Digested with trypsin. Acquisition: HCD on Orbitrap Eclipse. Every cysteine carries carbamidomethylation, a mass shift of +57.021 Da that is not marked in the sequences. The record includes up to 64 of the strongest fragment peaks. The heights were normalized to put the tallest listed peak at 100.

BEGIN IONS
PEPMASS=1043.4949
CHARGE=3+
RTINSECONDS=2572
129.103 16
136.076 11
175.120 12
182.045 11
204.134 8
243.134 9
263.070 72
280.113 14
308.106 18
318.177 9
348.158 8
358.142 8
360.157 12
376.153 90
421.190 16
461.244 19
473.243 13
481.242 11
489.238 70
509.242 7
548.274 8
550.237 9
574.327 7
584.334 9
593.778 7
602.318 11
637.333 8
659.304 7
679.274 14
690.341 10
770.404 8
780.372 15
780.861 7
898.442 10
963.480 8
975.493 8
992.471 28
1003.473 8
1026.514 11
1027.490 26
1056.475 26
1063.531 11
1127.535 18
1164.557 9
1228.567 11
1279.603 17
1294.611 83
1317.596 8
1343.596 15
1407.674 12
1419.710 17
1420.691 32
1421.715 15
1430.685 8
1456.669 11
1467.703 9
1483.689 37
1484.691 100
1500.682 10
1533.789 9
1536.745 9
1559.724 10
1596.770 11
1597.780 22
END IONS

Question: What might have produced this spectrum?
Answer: KQVEVDAQQCMLEILDTAGTEQFTAM[+15.9949]R
Confidence: confident, 99%
Next best: none close

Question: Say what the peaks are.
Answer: 175.12 = y1, 584.33 = b5, 593.78 = b10 2+, 659.30 = b11 2+, 770.40 = b7, 780.37 = b13 2+, 992.47 = b17-H2O 2+, 1026.51 = b9, 1056.48 = y9, 1127.54 = y10, 1228.57 = y11, 1279.60 = y12-CH4SO, 1317.60 = b11, 1343.60 = y12, 1430.69 = b12, 1456.67 = y13, 1500.68 = y26 2+, 1559.72 = b13
Probably co-isolated: DM[+15.9949]IILPEM[+15.9949]VGSMVGVYNGK (2+, m/z 1043.01): 204.13 = y2, 263.07 = b2, 318.18 = y3, 376.15 = b3, 481.24 = y4, 489.24 = b4, 637.33 = y6, 1483.69 = y14